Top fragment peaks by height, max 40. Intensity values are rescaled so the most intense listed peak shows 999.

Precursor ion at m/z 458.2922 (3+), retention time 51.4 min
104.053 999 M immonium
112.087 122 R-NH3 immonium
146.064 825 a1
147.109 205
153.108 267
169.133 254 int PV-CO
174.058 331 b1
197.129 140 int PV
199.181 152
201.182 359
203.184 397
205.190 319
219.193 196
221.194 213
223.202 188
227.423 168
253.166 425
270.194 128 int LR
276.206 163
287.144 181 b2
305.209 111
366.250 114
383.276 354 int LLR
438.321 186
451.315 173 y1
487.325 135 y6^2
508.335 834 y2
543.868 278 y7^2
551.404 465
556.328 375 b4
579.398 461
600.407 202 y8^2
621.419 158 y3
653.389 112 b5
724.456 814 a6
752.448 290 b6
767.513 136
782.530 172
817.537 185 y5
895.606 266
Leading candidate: [Acetyl]-MLLRPVIGK[iTRAQ8plex] (99%)
Mods: acetylation on the N-terminus and an iTRAQ 8-plex tag on K9
Elemental formula: C56[13C]7H113N16[15N]O14S
Calculated monoisotopic mass: 1371.8579 Da
Cleavages seen: 8 of 8
From protein: Acetylserotonin O-methyltransferase like (ASMTL, A0A452DLD9)

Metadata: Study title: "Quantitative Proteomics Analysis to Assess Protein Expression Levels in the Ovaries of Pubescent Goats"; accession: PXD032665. Sample from Capra hircus. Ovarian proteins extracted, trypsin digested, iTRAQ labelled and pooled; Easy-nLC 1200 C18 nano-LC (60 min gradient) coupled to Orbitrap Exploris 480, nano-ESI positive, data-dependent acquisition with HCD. Recorded for this sample: strain: Anhui white goat; material: ovary; itraq mix: prepubertal and pubertal ovaries. The protease used was trypsin.